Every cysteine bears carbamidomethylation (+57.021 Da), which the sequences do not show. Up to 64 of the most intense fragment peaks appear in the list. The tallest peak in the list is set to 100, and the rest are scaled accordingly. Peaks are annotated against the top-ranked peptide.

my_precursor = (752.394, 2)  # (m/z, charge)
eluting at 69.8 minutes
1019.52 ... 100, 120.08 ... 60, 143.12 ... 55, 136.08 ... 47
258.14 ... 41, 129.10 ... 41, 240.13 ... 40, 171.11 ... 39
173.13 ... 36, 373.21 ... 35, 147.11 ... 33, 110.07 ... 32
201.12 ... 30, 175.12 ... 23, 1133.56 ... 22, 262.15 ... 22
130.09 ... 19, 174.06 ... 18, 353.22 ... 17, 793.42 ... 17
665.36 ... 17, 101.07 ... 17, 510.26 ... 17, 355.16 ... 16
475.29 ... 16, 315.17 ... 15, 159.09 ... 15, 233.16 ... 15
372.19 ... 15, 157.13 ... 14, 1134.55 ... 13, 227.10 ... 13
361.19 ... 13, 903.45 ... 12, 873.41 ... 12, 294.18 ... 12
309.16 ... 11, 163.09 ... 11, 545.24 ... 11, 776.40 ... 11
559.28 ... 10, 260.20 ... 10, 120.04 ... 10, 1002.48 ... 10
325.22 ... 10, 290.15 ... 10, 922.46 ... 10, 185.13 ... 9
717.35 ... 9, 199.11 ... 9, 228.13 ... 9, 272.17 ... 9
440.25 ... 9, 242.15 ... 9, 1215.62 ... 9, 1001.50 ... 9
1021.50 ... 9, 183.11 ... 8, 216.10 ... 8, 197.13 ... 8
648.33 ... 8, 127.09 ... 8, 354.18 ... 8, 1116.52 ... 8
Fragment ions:
ion	m/z
Q immonium	101.07
y1-H2O	129.10
y1-NH3	130.09
a2	143.12
y1	147.11
W immonium	159.09
b2	171.11
internal IS-CO	173.13
internal IS-H2O	183.11
internal PE-CO	199.11
internal IS	201.12
internal SQ	216.10
internal PE	227.10
internal LN	228.13
b3-H2O	240.13
internal QL	242.15
b3	258.14
y2	260.20
internal SLN	315.17
b4-H2O	353.22
internal PEQ	355.16
y4	475.29
y8++	510.26
internal PEQW[+3.9949]	545.24
y5-NH3	648.33
y5	665.36
y6-NH3	776.40
y6	793.42
y7	922.46
y8-H2O	1001.50
y8-NH3	1002.48
y8	1019.52
y9	1133.56
Peptide: GISLNPEQW[+3.9949]SQLK, strong, 90%
PTMs: oxidation to kynurenine on W9 | Chemical formula: C66H106N18O22 | Cleavages seen: 10 of 12 | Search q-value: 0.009 | Taxon: Homo sapiens | Measured neutral mass: 1502.773 Da | Order not shown by the fragments: G1-I2, S10-Q11

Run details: The sample was obtained from Homo sapiens. Sample details: strain: VCaP; material: prostate cancer cell line. Digestion enzyme: trypsin. Instrument used: Q Exactive Plus. Fragmentation used: HCD.